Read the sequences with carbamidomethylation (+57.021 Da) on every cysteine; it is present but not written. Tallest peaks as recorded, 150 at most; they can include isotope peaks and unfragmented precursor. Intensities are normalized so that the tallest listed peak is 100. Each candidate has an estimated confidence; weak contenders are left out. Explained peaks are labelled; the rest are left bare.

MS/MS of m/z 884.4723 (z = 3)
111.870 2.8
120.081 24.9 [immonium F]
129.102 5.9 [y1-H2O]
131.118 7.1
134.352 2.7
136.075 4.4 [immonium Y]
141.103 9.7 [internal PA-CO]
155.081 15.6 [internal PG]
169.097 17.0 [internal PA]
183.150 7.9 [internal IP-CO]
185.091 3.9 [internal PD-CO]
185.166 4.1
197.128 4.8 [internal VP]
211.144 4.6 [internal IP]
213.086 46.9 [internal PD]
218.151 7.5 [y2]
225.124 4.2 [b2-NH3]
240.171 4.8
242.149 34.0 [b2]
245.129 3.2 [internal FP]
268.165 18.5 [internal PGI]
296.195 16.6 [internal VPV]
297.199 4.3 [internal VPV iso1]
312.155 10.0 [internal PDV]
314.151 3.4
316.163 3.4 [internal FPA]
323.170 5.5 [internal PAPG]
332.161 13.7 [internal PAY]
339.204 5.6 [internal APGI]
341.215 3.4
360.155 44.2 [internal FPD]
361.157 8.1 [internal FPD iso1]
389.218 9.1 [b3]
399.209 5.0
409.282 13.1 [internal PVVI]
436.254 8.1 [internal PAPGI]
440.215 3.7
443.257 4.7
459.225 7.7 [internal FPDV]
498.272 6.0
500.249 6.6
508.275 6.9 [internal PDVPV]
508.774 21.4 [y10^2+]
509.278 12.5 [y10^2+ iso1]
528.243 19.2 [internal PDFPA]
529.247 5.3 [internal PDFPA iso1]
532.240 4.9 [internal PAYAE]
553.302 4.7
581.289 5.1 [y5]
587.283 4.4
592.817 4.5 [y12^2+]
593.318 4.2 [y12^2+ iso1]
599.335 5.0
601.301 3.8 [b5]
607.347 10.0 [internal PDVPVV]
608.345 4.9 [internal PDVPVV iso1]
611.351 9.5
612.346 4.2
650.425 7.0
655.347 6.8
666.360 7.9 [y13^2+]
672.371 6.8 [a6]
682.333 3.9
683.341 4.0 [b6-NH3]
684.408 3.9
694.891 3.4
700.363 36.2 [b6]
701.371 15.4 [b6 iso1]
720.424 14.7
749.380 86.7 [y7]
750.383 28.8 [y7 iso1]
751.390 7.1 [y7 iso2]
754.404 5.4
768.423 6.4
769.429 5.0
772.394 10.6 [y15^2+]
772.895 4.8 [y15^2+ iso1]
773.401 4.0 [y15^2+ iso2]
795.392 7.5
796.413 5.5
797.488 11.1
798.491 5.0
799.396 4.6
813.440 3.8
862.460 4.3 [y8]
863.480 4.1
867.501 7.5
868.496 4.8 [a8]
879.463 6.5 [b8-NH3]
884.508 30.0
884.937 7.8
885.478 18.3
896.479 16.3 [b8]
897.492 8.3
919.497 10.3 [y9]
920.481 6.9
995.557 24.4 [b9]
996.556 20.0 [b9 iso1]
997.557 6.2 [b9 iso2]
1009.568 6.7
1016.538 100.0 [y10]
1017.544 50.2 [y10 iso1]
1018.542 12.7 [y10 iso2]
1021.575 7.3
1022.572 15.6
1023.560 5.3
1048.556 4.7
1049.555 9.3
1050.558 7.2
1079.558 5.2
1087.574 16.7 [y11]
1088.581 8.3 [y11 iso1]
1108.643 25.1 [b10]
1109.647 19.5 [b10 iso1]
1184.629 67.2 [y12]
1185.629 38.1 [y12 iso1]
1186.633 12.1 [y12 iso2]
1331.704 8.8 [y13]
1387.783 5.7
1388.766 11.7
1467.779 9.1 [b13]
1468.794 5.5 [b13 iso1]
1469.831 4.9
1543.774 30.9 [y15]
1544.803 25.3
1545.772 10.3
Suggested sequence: LQFPDVPVVIPDFPAPGIPAYAEAK, probability 0.99
PTMs: none; Explained intensity: 76%; Backbone bonds with an ion: 16 of 24; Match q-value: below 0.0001; Precursor neutral mass: 2650.395 Da

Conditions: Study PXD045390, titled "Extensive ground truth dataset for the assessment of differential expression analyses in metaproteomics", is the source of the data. Protease for the digest: trypsin. Fragmentation by HCD; spectra measured on Orbitrap Exploris 480.